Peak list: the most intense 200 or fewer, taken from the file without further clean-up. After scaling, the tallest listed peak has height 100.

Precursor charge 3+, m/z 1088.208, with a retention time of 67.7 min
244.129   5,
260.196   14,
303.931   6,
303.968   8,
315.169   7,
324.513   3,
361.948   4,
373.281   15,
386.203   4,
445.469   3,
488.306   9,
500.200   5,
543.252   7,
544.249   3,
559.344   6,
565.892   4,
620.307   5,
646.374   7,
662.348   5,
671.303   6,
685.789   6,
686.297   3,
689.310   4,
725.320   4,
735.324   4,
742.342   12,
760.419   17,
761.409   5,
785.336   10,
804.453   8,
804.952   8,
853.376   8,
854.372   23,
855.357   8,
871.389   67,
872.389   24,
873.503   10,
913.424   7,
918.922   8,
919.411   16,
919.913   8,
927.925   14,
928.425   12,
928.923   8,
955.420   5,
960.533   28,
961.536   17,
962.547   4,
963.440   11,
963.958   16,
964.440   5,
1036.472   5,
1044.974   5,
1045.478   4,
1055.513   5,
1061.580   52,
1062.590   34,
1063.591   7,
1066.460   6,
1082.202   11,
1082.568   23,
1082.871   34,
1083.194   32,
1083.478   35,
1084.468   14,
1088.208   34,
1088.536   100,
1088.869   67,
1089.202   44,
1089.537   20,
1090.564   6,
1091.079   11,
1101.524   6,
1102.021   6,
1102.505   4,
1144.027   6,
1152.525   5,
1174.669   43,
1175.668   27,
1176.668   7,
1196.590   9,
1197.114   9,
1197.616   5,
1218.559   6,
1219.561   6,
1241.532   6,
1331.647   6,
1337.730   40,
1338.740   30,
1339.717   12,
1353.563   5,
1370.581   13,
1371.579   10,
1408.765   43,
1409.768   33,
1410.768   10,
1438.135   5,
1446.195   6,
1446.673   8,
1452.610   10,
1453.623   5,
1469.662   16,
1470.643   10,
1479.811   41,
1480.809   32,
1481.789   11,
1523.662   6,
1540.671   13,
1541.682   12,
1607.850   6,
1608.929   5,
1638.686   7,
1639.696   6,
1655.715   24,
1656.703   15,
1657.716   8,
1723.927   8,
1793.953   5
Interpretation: QREEQAEPDGTEVADKAAYLTSLNSADLLK
Certainty: confident
PTMs: none
Cleavages seen: 23 of 29
Observed mass: 3261.602 Da
Ions assigned: int(DK) at 244.129, y2 at 260.196, y3 at 373.281, int(ADKA) at 386.203, y4 at 488.306, int(PDGTE) at 500.200, b4 at 543.252, y5 at 559.344, y6 at 646.374, b5 at 671.303, b12^2 at 685.789, b12^2+i at 686.297, b6-NH3 at 725.320, b13^2 at 735.324, b6 at 742.342, y7 at 760.419, y15^2 at 804.453, y15^2+i at 804.952, b7-H2O at 853.376, b7-NH3 at 854.372, b7 at 871.389, b7+i at 872.389, y8 at 873.503, b17-H2O^2 at 918.922, b17-NH3^2 at 919.411, b17-NH3^2+i at 919.913, b17^2 at 927.925, b17^2+i at 928.425, b17^2+2i at 928.923, y9 at 960.533, y9+i at 961.536, y9+2i at 962.547, b18^2 at 963.440, b19-NH3^2 at 1036.472, b19^2 at 1044.974, b19^2+i at 1045.478, y10 at 1061.580, y10+i at 1062.590, y10+2i at 1063.591, precursor-H2O^3 at 1082.202, b9 at 1083.478, precursor^3 at 1088.208, precursor^3+i at 1088.536, precursor^3+2i at 1088.869, precursor^3+3i at 1089.202, y21^2 at 1090.564, b20^2 at 1101.524, b20^2+i at 1102.021, y11 at 1174.669, y11+i at 1175.668, y11+2i at 1176.668, b11 at 1241.532, y12 at 1337.730, y12+i at 1338.740, b12-NH3 at 1353.563, b12 at 1370.581, b12+i at 1371.579, y13 at 1408.765, y13+i at 1409.768, y13+2i at 1410.768, b13-NH3 at 1452.610, b13-NH3+i at 1453.623, b13 at 1469.662, y14 at 1479.811, y14+i at 1480.809, b14-NH3 at 1523.662, b14 at 1540.671, b14+i at 1541.682, b15-NH3 at 1638.686, b15-NH3+i at 1639.696, b15 at 1655.715, y17 at 1793.953

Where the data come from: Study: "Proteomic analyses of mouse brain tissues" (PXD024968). Sampled organism(s): Mus musculus. The peptides come from proteins digested with trypsin. Acquisition details: instrument Q Exactive HF, fragmentation HCD.